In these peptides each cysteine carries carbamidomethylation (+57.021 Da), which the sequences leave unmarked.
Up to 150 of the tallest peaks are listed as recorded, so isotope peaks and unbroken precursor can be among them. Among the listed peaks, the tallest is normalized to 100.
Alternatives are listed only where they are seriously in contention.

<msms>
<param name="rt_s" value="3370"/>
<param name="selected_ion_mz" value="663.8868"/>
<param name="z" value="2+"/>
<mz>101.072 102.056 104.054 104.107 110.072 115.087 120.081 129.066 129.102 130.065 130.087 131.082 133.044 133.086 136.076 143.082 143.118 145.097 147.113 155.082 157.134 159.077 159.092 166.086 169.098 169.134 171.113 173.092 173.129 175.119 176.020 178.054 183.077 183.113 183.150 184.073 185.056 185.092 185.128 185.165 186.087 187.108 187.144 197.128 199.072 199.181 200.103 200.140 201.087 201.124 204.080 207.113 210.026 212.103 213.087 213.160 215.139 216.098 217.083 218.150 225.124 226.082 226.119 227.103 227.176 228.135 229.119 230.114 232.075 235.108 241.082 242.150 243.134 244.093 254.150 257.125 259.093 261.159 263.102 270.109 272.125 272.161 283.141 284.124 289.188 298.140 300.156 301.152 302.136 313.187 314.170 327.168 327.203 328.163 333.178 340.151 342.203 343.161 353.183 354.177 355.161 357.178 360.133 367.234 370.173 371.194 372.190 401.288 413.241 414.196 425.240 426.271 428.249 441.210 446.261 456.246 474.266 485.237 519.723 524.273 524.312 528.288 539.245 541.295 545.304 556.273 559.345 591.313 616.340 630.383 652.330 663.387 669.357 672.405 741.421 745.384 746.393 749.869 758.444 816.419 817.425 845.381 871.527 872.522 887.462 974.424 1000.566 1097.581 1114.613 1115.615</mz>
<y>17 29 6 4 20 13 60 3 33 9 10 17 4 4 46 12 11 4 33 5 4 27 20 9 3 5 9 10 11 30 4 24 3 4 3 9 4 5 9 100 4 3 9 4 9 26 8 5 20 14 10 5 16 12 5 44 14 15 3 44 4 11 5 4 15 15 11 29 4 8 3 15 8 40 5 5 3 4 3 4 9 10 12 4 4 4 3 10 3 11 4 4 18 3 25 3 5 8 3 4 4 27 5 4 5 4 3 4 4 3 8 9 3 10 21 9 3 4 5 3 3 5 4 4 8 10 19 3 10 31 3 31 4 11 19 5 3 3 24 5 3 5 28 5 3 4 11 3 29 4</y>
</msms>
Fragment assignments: 147.113 y1 +K, 218.150 y2 +A, 333.178 y3 +D, 446.261 y4 +L, 559.345 y5 +L, 630.383 y6 +A, 758.444 y7 +Q, 871.527 y8 +L, 1000.566 y9 +E, 1114.613 y10 +N, 213.160 b2 +VL, 327.203 b3 +N, 456.246 b4 +E, 129.102 y1-H2O, 130.087 y1-NH3, 200.140 y2-H2O, 201.124 y2-NH3, 428.249 y4-H2O, 741.421 y7-NH3, 1097.581 y10-NH3, 185.165 a2, 300.156 LDA internal, 313.187 LQA internal, 342.203 LLD internal, 353.183 ELQ-H2O internal, 357.178 LNE internal, 371.194 ELQ internal, 413.241 ALLD internal, 426.271 LQAL internal, 485.237 NELQ internal, 101.072 immonium Q, 102.056 immonium E, 1115.615 y10 isotope
Peptide candidates: {"VLNELQALLDAK": "almost certain"}
Mods: none
Elemental formula: C59H103N15O19
Precursor error: +2.7 ppm
Matched intensity: 38%
Backbone bonds with an ion: 10 of 11
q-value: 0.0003
Observed mass: 1325.759 Da
Order not fixed by the main ion series: V1-L2

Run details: The sample was sourced from Macrostomum lignano. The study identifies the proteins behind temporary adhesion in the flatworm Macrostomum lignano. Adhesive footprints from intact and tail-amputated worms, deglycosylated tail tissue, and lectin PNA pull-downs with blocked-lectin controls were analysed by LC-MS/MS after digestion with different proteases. The digestion used trypsin. For these measurements the instrument was Q Exactive and fragmentation was done by HCD.